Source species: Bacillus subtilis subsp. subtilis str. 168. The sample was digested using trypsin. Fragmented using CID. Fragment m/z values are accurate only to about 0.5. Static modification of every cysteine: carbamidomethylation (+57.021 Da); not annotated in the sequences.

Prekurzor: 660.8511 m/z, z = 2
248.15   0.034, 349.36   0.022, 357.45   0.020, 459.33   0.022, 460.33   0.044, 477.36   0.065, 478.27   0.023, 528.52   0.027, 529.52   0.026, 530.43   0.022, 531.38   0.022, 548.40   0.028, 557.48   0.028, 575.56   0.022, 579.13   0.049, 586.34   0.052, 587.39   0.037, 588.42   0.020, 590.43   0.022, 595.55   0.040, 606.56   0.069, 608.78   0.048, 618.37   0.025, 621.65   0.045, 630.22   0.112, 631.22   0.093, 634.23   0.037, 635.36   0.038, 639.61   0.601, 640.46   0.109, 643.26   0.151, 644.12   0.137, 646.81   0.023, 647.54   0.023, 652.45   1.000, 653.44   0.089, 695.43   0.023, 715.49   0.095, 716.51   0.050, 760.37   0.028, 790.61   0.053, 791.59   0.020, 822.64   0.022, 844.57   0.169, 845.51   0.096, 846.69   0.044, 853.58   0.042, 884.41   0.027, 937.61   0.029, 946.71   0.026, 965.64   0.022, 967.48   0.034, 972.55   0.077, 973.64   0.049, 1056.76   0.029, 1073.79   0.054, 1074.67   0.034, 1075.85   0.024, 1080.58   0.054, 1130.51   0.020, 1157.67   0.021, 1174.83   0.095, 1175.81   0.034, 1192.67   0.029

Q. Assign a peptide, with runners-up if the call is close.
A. [Carbamyl]-SMLRAIEQTTK, 85%

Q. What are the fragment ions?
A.
248.15: y2
349.36: y3
357.45: b3-H2O
459.33: y4-H2O
460.33: y4-NH3
477.36: y4
478.27: y4 M+1
531.38: b4
606.56: y5
715.49: b6
716.51: b6 M+1
790.61: y7
791.59: y7 M+1
844.57: b7
845.51: b7 M+1
946.71: y8
972.55: b8
973.64: b8 M+1
1056.76: b9-NH3
1073.79: b9
1074.67: b9 M+1
1157.67: b10-NH3
1174.83: b10
1175.81: b10 M+1

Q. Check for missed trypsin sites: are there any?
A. Total missed: 1 (after R4).

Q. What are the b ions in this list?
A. b4, b6, b7, b8, b9 and b10.

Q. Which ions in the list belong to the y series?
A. y2, y3, y4, y5, y7 and y8.